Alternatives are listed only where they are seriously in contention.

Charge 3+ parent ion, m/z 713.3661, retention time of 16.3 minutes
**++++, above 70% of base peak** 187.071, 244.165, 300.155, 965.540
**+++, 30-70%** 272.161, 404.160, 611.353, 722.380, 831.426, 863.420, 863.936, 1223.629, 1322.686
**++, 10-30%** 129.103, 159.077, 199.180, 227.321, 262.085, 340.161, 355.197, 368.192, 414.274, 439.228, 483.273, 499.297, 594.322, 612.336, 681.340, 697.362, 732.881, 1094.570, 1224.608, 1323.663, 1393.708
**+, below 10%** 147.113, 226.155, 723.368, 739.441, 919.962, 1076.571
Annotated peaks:
- y1 +K, 147.113
- y2 +P, 244.165
- y6, 611.353
- y7 +K, 739.441
- y9 +PE, 965.540
- y9 2+, 483.273
- y10 +Q[+0.9840], 1094.570
- y11 +E, 1223.629
- y12 +V, 1322.686
- y13 +A, 1393.708
- y13 2+, 697.362
- y14 2+ +A, 732.881
- y17 2+ +GGM[+15.9949], 863.420
- y18 2+ +L, 919.962
- b2 +GE, 187.071
- b3 +I, 300.155
- y1-H2O, 129.103
- y2-H2O, 226.155
- y3-NH3, 355.197
- y6-NH3, 594.322
- y10-H2O, 1076.571
- y17-CH4SO 2+, 831.426
- a2, 159.077
- a3, 272.161
- int. GGM[+15.9949], 262.085
- int. PAAQ, 368.192
Top hit: GEILGGM[+15.9949]AAVEQ[+0.9840]PEKPAAQPK, 0.99
Mods: oxidation on M7 and deamidation on Q12
Matched intensity: 74%
Bond coverage: 13 of 20
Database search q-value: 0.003
Protein match: Small ribosomal subunit protein uS3 (rpsC, P0A7V5)
Location: 205-225
Protein's organism: Escherichia coli
Measured neutral mass: 2137.076 Da
Order not fixed by the main ion series: G1-E2, G5-M7, P13-E14, P16-Q19

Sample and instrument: Organism: Escherichia coli. Recorded for this sample: strain: JW0336 (Keio collection, lacI deletion); material: affinity-purified Pdu microcompartments; treatment: L-arabinose induction; dose: 0.4% L-arabinose; time: 1 h induction; medium: M9 minimal medium with 0.2% glucose; extract: SDS-PAGE gel band tryptic digest; method: nanoLC C18, solariX XR FT-ICR, HCD MS/MS. The enzyme used for digestion was trypsin. The data were collected using HCD fragmentation.